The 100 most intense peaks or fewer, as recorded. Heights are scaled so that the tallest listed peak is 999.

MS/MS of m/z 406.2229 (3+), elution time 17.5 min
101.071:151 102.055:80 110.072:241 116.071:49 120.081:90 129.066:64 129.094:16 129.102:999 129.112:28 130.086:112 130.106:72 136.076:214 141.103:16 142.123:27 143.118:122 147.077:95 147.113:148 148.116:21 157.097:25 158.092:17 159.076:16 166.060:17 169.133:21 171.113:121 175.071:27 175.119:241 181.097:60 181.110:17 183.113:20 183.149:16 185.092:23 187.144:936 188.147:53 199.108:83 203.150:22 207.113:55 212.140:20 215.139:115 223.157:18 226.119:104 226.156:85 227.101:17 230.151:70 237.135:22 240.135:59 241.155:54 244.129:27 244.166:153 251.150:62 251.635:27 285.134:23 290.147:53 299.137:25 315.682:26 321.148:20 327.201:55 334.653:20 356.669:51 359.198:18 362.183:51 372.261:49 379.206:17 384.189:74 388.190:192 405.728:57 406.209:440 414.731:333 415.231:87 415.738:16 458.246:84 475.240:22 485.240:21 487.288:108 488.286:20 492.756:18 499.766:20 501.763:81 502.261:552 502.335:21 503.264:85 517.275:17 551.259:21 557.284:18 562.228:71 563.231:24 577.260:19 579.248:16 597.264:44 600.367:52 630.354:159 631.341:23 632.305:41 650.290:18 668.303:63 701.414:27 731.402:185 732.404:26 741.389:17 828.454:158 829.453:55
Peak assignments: 175.119 y_1 +R, 502.261 y_4 +PTE, 251.635 y_4²⁺, 630.354 y_5 +K, 315.682 y_5²⁺, 731.402 y_6 +T, 828.454 y_7 +P, 414.731 y_7²⁺, 458.246 y_8²⁺ +S, 501.763 y_9²⁺ +S, 215.139 b_2 +TL, 158.092 y_1-NH3, 485.240 y_4-NH3, 492.756 y_9-H2O²⁺, 187.144 a_2, 327.201 internal PTK, 102.055 immonium E, 129.112 immonium R, 188.147 a_2 13C, 415.231 y_7²⁺ 13C, 503.264 y_4 13C, 732.404 y_6 13C, 829.453 y_7 13C
Peptide matches:
- TLSSPTKPTER - almost certain, 99%
Modified residues: none
Mass error: +0.8 ppm
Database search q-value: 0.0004
Neutral mass: 1215.647 Da

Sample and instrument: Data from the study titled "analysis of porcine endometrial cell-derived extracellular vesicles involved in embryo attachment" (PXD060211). Material from Sus scrofa domesticus was analysed. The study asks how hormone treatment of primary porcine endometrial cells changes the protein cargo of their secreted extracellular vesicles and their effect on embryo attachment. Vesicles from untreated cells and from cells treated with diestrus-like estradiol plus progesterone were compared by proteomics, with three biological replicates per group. Conditions of this sample: strain: primary endometrial cells; material: extracellular vesicles from cell culture medium; medium: DMEM without fetal bovine serum. The peptides result from digestion with trypsin. Data were collected on Q Exactive.